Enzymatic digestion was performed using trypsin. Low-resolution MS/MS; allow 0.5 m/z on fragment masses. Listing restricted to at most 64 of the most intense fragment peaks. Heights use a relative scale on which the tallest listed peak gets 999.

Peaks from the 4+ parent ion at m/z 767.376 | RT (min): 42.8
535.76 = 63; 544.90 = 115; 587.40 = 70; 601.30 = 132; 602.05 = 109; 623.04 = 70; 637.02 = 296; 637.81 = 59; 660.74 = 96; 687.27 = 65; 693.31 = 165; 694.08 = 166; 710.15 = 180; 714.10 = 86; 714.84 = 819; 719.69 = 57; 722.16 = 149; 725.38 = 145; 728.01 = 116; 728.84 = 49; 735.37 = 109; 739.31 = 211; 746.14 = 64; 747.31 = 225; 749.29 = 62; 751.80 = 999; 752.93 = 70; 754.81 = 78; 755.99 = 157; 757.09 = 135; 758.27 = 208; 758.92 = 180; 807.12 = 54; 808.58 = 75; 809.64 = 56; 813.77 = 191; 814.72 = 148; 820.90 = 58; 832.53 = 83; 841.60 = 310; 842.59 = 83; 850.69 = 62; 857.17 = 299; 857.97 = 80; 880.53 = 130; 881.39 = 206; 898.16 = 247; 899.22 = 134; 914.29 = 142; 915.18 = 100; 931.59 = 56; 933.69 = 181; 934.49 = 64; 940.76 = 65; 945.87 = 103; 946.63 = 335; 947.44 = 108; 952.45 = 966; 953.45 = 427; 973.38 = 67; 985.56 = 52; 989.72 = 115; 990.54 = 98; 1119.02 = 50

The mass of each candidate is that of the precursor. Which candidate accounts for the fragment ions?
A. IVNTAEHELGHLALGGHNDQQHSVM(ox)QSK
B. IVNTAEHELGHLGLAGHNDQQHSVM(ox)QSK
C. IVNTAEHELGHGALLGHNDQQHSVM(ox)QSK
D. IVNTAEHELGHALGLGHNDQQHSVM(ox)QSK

(D)
Matched fragment ions of the b and y series: 23 for A, 21 for B, 22 for C and 26 for D.

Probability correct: 0.98
Annotated peaks:
y9^2	544.90
y12^2	728.01
y15^2	841.60
y16^2	898.16
y17^2	933.69
y26^3	952.45
b11^2	601.30
b12^2	637.02
b14^2	722.16
b16^2	807.12
y7 or y15-H2O^2	832.53